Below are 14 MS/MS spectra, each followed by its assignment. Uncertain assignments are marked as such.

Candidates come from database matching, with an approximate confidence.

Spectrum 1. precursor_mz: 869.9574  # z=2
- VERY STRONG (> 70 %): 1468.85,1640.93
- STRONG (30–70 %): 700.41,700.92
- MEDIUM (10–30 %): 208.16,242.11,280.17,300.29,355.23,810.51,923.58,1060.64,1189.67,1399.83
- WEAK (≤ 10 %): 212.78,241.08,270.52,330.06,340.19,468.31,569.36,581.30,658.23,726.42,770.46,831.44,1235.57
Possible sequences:
  TAS[Phospho]PLEHILQTLFGK[Label:2H(4)]	fairly high, 90%
  T[Phospho]ASPLEHILQTLFGK[Label:2H(4)]	very low, 10%
Monoisotopic mass: 1737.9004 Da
Backbone bonds with an ion: 9 of 14
Ions assigned (first sequence): 208.16 is y2+ | 242.11 is b3-H3PO4+ | 340.19 is int(PLE) | 355.23 is y3+ | 468.31 is y4+ | 569.36 is y5+ | 581.30 is b6-H3PO4+ | 700.41 is y12++ | 770.46 is y14-H3PO4++ | 810.51 is y7+ | 831.44 is b8-H3PO4+ | 923.58 is y8+ | 1060.64 is y9+ | 1189.67 is y10+ | 1399.83 is y12+ | 1468.85 is y13-H3PO4+

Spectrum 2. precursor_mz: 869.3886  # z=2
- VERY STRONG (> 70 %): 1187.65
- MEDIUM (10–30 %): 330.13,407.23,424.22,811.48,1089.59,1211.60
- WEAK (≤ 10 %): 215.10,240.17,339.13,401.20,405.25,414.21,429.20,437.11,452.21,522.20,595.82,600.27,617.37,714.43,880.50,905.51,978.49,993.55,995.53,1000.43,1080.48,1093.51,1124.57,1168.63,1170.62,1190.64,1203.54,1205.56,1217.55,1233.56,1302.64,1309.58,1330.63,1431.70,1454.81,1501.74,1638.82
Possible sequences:
  DVDVSEDS[Phospho]PPPLPER[Label:13C(6)]	high, 99%
Monoisotopic mass: 1736.7602 Da
Backbone bonds with an ion: 8 of 14
Ions assigned: 215.10 is b2+ | 330.13 is b3+ | 401.20 is a4+ | 407.23 is y3+ | 429.20 is b4+ | 617.37 is y5+ | 714.43 is y6+ | 811.48 is y7+ | 880.50 is y8-H3PO4+ | 995.53 is y9-H3PO4+ | 1093.51 is y9+ | 1124.57 is y10-H3PO4+ | 1211.60 is y11-H3PO4+ | 1233.56 is b12-H3PO4+ | 1309.58 is y11+ | 1330.63 is b13-H3PO4+

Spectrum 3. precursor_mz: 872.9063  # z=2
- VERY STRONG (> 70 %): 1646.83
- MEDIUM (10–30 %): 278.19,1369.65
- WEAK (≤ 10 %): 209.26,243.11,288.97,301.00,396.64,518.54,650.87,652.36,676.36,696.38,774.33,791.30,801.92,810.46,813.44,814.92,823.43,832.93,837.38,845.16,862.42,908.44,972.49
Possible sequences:
  SGSDAGEAR[Label:13C(6)]PPTPAS[Phospho]PR[Label:13C(6)]	low, 45%
  SGSDAGEAR[Label:13C(6)]PPT[Phospho]PASPR[Label:13C(6)]	very low, 15%
Ions assigned (first sequence): 278.19 is y2+ | 650.87 is y13-H3PO4++ | 774.33 is b16-NH3++ | 810.46 is y8-H3PO4+ | 837.38 is b9+ | 908.44 is y8+ | 1369.65 is b15-H3PO4+

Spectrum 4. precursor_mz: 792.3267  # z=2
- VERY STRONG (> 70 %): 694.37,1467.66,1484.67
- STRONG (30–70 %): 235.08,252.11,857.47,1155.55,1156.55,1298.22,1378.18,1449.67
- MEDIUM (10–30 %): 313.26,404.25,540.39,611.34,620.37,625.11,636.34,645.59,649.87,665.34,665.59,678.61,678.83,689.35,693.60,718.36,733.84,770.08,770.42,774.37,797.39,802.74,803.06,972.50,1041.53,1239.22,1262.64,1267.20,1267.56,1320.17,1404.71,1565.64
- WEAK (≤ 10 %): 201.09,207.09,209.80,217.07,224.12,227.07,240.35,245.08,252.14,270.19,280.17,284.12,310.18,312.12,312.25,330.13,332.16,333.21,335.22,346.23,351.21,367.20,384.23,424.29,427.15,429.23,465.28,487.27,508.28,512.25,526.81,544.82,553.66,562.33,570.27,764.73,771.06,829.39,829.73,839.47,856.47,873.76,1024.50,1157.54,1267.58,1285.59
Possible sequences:
  EAEDS[Phospho]DSDDNIK[Label:2H(4)]R[Label:13C(6)]	fairly high, 90%
Monoisotopic mass: 1582.6393 Da
Backbone bonds with an ion: 6 of 12
Ions assigned: 201.09 is b2+ | 312.12 is b3-H2O+ | 313.26 is y2+ | 330.13 is b3+ | 427.15 is b4-H2O+ | 429.23 is y7++ | 540.39 is y4+ | 678.83 is y12-H3PO4++ | 839.47 is y7-H2O+ | 857.47 is y7+ | 972.50 is y8+ | 1041.53 is y9-H3PO4+ | 1156.55 is y10-H3PO4+ | 1285.59 is y11-H3PO4+

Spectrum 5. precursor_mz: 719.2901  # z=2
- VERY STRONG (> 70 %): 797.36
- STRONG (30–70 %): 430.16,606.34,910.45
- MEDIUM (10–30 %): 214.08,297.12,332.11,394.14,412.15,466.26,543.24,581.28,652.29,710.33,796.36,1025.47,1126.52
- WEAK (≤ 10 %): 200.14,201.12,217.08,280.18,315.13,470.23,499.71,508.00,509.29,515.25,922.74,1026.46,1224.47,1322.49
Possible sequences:
  GS[Phospho]STDISEDWEK[Label:2H(4)]	low, 55%
  GSS[Phospho]TDISEDWEK[Label:2H(4)]	low, 45%
Ions assigned (first sequence): 201.12 is int(IS) | 214.08 is b3-H3PO4+ | 217.08 is int(TD) | 280.18 is y2+ | 315.13 is b4-H3PO4+ | 332.11 is int(SED) | 430.16 is b5-H3PO4+ | 466.26 is y3+ | 543.24 is b6-H3PO4+ | 581.28 is y4+ | 710.33 is y5+ | 797.36 is y6+ | 910.45 is y7+ | 1025.47 is y8+ | 1126.52 is y9+

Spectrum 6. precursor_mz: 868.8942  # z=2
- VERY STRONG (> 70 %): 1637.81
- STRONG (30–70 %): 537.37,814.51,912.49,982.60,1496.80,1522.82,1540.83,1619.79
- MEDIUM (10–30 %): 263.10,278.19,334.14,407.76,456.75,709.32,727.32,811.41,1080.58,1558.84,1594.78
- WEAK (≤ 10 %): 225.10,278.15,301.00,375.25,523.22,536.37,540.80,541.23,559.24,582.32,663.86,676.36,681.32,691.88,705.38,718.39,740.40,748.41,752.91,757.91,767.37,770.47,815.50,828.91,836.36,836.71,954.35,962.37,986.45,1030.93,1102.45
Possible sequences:
  ASESTT[Phospho]PAPPT[Phospho]PR[Label:13C(6)]PR[Label:13C(6)]	medium, 75%
  ASES[Phospho]TTPAPPT[Phospho]PR[Label:13C(6)]PR[Label:13C(6)]	very low, 10%
Ions assigned (first sequence): 278.19 is y2+ | 407.76 is y7-H3PO4++ | 456.75 is y7++ | 537.37 is y4+ | 540.80 is y9++ | 559.24 is b6-H3PO4+ | 582.32 is y10-H3PO4++ | 676.36 is y12-H3PO4++ | 681.32 is b13-H3PO4++ | 718.39 is y5+ | 727.32 is b8-H3PO4+ | 814.51 is y7-H3PO4+ | 912.49 is y7+ | 982.60 is y9-H3PO4+ | 1080.58 is y9+ | 1102.45 is b11-H3PO4+

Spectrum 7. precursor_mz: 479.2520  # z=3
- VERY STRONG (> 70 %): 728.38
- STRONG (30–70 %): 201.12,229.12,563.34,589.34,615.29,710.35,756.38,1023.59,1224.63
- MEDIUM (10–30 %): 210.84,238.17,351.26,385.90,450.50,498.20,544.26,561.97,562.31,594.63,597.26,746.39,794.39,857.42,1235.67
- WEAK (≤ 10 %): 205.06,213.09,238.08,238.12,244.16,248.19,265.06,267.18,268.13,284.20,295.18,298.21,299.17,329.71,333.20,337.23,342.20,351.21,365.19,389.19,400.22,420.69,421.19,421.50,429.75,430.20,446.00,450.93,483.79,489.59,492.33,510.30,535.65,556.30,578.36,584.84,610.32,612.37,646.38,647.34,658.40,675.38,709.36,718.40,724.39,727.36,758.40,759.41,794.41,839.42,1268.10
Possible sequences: no peptide assigned

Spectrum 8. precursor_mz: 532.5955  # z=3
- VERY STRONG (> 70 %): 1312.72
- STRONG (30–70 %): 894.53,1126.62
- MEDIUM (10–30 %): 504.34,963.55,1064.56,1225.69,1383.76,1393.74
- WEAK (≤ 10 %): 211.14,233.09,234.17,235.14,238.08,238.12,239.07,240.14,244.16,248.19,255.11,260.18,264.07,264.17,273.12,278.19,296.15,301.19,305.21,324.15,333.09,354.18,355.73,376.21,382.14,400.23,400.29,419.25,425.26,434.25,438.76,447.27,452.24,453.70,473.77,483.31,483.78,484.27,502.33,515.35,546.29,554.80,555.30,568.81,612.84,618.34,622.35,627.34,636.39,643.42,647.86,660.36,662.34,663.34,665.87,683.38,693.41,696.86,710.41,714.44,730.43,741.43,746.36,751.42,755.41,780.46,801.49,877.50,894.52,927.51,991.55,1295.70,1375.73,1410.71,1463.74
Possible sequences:
  NASVYS[Phospho]PSGPVNR[Label:13C(6)]R[Label:13C(6)]	low, 50%
Ions assigned: 255.11 is b3-H2O+ | 273.12 is b3+ | 354.18 is b4-H2O+ | 355.73 is y6++ | 438.76 is y8-H2O++ | 636.39 is y5-NH3+ | 662.34 is y11++ | 693.41 is y6-NH3+ | 780.46 is y7-NH3+ | 877.50 is y8-NH3+ | 894.53 is y8+ | 963.55 is y9-H3PO4+ | 1126.62 is y10-H3PO4+ | 1225.69 is y11-H3PO4+ | 1312.72 is y12-H3PO4+ | 1383.76 is y13-H3PO4+ | 1410.71 is y12+ | 1463.74 is y13-H2O+

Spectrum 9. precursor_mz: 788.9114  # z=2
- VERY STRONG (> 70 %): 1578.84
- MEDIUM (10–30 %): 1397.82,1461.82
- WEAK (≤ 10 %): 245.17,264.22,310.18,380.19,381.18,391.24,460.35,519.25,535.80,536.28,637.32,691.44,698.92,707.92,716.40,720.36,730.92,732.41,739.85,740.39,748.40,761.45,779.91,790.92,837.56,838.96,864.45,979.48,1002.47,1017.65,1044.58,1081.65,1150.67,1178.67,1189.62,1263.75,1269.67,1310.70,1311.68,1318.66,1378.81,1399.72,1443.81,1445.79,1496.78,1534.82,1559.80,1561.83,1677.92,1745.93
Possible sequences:
  QSLS[Phospho]PM[Oxidation]SQR[Label:13C(6)]PVLK[Label:2H(4)]	medium, 70%
  QS[Phospho]LSPM[Oxidation]SQR[Label:13C(6)]PVLK[Label:2H(4)]	very low, 15%
Ions assigned (first sequence): 264.22 is y2+ | 460.35 is y4+ | 779.91 is prec-H2O++ | 837.56 is y7+ | 1017.65 is y9-CH4SO+ | 1081.65 is y9+ | 1150.67 is y10-H3PO4+ | 1263.75 is y11-H3PO4+

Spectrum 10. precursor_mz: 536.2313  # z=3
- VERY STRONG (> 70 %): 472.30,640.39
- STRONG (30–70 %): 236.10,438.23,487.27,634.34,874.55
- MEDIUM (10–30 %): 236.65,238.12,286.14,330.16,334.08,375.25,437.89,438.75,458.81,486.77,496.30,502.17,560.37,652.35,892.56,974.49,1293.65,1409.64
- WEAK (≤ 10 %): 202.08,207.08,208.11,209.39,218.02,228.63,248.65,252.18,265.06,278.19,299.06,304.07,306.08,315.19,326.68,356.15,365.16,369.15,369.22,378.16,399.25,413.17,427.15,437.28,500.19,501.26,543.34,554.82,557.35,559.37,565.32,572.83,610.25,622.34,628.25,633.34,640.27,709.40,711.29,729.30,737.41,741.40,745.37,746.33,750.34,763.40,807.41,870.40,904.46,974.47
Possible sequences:
  SSGHMQTQSS[Phospho]PFAR[Label:13C(6)]	low, 60%
  SSGHMQTQS[Phospho]SPFAR[Label:13C(6)]	very low, 30%
Ions assigned (first sequence): 248.65 is y4++ | 252.18 is y2+ | 326.68 is y6-H3PO4++ | 356.15 is b7-H2O++ | 365.16 is b7++ | 369.15 is b4+ | 399.25 is y3+ | 496.30 is y4+ | 500.19 is b5+ | 565.32 is y5-H3PO4+ | 610.25 is b6-H2O+ | 628.25 is b6+ | 652.35 is y6-H3PO4+ | 711.29 is b7-H2O+ | 729.30 is b7+ | 750.34 is y6+

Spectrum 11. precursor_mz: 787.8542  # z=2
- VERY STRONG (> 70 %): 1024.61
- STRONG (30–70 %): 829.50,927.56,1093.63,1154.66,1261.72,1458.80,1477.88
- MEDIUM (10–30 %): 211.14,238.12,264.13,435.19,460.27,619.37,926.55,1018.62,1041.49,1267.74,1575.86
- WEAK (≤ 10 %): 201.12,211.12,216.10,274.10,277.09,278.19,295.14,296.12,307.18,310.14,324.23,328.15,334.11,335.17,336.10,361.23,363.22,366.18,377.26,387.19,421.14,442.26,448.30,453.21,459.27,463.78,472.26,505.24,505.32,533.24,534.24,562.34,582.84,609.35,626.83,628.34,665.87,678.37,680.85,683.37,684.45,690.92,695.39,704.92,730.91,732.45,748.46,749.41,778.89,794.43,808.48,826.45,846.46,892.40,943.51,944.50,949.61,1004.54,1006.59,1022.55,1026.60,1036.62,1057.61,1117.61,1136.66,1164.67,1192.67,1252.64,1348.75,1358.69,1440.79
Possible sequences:
  LSGEM[Oxidation]PPAS[Phospho]PSFPR[Label:13C(6)]	fairly high, 85%
Monoisotopic mass: 1573.6943 Da
Backbone bonds with an ion: 5 of 13
Ions assigned: 201.12 is b2+ | 278.19 is y2+ | 387.19 is b4+ | 472.26 is y9-H3PO4++ | 609.35 is y5+ | 678.37 is y6-H3PO4+ | 749.41 is y7-H3PO4+ | 846.46 is y8-H3PO4+ | 943.51 is y9-H3PO4+ | 1041.49 is y9+

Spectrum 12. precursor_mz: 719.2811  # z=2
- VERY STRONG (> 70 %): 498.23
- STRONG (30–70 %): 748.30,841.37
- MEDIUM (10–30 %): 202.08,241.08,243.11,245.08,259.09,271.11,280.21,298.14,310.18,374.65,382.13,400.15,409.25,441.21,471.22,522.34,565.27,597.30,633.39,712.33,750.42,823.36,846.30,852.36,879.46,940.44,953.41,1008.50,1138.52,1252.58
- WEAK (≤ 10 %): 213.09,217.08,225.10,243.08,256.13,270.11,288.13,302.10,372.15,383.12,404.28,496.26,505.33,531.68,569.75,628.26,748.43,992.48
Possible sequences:
  SNS[Phospho]EVEDVGPTSH	high, 99%
Monoisotopic mass: 1436.5457 Da
Backbone bonds with an ion: 8 of 12
Ions assigned: 202.08 is b2+ | 217.08 is int(ED-CO) | 225.10 is y2-H2O+ | 243.11 is y2+ | 245.08 is int(ED) | 256.13 is int(GPT) | 271.11 is b3-H3PO4+ | 400.15 is b4-H3PO4+ | 441.21 is y4+ | 498.23 is y5+ | 569.75 is y11-H3PO4++ | 597.30 is y6+ | 628.26 is b6-H3PO4+ | 712.33 is y7+ | 823.36 is y8-H2O+ | 841.37 is y8+ | 940.44 is y9+ | 1138.52 is y11-H3PO4+

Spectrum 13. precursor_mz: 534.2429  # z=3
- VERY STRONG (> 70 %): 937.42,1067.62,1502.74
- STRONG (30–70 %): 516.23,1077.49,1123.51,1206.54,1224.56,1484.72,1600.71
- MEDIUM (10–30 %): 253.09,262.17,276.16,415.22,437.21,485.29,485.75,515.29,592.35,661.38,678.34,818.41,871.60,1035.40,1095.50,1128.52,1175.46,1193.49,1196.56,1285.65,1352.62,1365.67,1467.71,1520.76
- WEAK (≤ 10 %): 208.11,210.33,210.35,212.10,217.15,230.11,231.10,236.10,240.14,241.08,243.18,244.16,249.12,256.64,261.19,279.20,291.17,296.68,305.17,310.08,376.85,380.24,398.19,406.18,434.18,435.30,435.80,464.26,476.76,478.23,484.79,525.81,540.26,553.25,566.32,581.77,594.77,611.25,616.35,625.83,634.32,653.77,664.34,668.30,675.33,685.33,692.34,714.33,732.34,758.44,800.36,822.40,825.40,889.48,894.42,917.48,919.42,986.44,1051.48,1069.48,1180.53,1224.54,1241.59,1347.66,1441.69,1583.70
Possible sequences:
  HDR[Label:13C(6)]PPS[Phospho]SGDWTQK[Label:2H(4)]	medium, 80%
  HDR[Label:13C(6)]PPSS[Phospho]GDWTQK[Label:2H(4)]	very low, 20%
Ions assigned (first sequence): 208.11 is b3++ | 253.09 is b2+ | 256.64 is b4++ | 261.19 is y2-H2O+ | 262.17 is y2-NH3+ | 279.20 is y2+ | 305.17 is b5++ | 380.24 is y3+ | 398.19 is b3-NH3+ | 415.22 is b3+ | 566.32 is y4+ | 611.25 is b10++ | 625.83 is y11-H3PO4++ | 678.34 is b6-H3PO4+ | 732.34 is y12++ | 822.40 is b8-H3PO4+ | 825.40 is y7+ | 894.42 is y8-H3PO4+ | 937.42 is b9-H3PO4+ | 1035.40 is b9+ | 1123.51 is b10-H3PO4+ | 1224.54 is b11-H3PO4+ | 1352.62 is b12-H3PO4+ | 1365.67 is y12-H3PO4+ | 1600.71 is prec+

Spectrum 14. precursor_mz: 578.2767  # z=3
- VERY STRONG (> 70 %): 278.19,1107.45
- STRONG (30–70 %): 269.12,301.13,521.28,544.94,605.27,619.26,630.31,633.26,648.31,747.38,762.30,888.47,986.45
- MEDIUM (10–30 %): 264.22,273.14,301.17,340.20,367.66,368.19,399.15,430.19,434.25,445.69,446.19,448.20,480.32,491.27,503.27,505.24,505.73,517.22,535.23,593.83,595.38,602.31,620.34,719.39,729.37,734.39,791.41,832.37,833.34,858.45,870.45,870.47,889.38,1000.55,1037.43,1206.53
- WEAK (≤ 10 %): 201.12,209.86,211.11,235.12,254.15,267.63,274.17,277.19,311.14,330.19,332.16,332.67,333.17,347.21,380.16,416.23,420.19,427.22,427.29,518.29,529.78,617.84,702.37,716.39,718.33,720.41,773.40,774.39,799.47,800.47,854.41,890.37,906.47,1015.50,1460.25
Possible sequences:
  HYFSIVPGNVSSS[Phospho]PR[Label:13C(6)]	fairly high, 90%
  HYFSIVPGNVSS[Phospho]SPR[Label:13C(6)]	very low, 5%
Monoisotopic mass: 1731.8077 Da
Backbone bonds with an ion: 10 of 14
Ions assigned (first sequence): 201.12 is int(SI) | 254.15 is int(VPG) | 269.12 is int(PGN) | 273.14 is a2+ | 278.19 is y2+ | 301.13 is b2+ | 311.14 is int(YF) | 347.21 is y3-H3PO4+ | 368.19 is int(VPGN) | 430.19 is b3-H2O+ | 434.25 is y4-H3PO4+ | 448.20 is b3+ | 517.22 is b4-H2O+ | 521.28 is y5-H3PO4+ | 535.23 is b4+ | 619.26 is y5+ | 630.31 is b5-H2O+ | 648.31 is b5+ | 718.33 is y6+ | 719.39 is a6+ | 729.37 is b6-H2O+ | 734.39 is y7-H3PO4+ | 747.38 is b6+ | 791.41 is y8-H3PO4+ | 832.37 is y7+ | 888.47 is y9-H3PO4+ | 889.38 is y8+ | 986.45 is y9+ | 1015.50 is b9+

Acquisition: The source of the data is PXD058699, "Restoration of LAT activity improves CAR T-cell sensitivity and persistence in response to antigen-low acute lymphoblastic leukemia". Organism: Homo sapiens. The peptides come from proteins digested with trypsin. The instrument in this experiment was Q Exactive HF-X. Where isotope peaks gave a fragment's charge, it was converted to its singly charged m/z.